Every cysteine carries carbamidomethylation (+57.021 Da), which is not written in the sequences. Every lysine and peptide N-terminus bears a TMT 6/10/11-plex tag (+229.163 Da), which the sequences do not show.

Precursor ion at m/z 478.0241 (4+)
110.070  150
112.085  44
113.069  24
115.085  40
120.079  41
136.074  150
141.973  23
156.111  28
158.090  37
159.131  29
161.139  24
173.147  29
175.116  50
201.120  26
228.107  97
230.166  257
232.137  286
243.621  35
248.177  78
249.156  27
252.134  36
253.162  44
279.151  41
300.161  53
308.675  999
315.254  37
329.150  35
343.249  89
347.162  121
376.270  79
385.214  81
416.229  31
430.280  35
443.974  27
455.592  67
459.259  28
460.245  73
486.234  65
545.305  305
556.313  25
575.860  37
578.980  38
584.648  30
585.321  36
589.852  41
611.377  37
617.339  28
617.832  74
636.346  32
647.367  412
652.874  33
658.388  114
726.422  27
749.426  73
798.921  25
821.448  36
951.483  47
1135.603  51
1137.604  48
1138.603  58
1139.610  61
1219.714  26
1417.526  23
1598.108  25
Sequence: ISDLYKDLRDGR
Estimated confidence: 99%
Theoretical neutral mass: 1908.0835 Da
Mass error: -8.5 ppm
Explained intensity: 70%
From protein: Spectrin beta chain, erythrocytic (Sptb, P15508)
Species: Mus musculus
Measured neutral mass: 1908.067 Da
Residues the ladder does not order: none
What each peak is:
ion	m/z
Imm-R-NH3	112.09
Imm-Y	136.07
y1-NH3	158.09
y1	175.12
intact tag	230.17
y2	232.14
y4-NH3++	243.62
y4++	252.13
y5-NH3++	300.16
y5++	308.68
a1	315.25
y3-H2O	329.15
b1	343.25
y3	347.16
internal DLR	385.21
b2	430.28
y9+++	455.59
y4-NH3	486.23
b3	545.31
b6++	589.85
y8-H2O++	617.34
y8-NH3++	617.83
internal YKD	636.35
b7++	647.37
b4	658.39
internal DLYK	749.43
b5	821.45

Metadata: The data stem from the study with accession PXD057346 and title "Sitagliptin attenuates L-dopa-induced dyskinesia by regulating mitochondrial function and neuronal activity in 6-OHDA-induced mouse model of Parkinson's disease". The specimen is from Mus musculus. Experimental condition: run type: fraction series; material: striatum; mixed conditions: vehicle + L-dopa and sitagliptin + L-dopa; fraction: fraction 09. Peptides were produced with trypsin as the protease. Instrument: Orbitrap Exploris 240, HCD.